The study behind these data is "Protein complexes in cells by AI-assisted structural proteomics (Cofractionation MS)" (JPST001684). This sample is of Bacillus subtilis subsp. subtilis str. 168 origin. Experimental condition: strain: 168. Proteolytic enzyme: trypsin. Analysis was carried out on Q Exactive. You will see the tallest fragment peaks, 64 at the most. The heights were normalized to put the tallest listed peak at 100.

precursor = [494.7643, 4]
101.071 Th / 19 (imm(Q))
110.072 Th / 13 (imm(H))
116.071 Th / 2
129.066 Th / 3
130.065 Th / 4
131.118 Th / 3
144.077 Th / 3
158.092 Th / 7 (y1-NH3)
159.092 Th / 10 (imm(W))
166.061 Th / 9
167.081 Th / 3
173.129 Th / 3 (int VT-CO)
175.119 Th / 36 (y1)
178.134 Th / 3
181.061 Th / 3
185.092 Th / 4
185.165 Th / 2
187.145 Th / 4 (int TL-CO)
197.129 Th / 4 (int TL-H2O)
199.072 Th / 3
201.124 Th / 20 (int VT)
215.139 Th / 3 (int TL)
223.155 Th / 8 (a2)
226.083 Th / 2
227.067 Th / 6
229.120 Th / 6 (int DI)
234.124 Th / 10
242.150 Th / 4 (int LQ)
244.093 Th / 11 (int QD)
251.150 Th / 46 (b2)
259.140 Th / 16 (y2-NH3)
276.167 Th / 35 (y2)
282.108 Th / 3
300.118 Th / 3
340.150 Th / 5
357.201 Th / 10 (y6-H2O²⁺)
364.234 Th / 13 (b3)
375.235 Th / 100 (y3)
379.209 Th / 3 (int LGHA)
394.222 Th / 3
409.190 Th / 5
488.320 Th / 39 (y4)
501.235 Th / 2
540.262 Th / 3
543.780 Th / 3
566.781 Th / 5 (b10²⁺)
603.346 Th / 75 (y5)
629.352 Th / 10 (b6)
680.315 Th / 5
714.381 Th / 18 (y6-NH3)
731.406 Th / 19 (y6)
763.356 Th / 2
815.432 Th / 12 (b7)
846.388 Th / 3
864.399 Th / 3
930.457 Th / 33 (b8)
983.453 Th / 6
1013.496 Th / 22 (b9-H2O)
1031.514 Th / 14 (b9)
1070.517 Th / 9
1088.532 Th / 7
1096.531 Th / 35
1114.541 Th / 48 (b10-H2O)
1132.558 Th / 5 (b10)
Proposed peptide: LHLGHAWDTTLQDIVTR
Match probability: 99%
Modifications: none | Molecular formula: C88H138N26O26 | Precursor mass error: +0.3 ppm | Share of listed intensity explained: 81% | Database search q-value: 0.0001 | From protein: Valine--tRNA ligase (valS, Q05873) | Species: Bacillus subtilis | Neutral mass: 1975.028 Da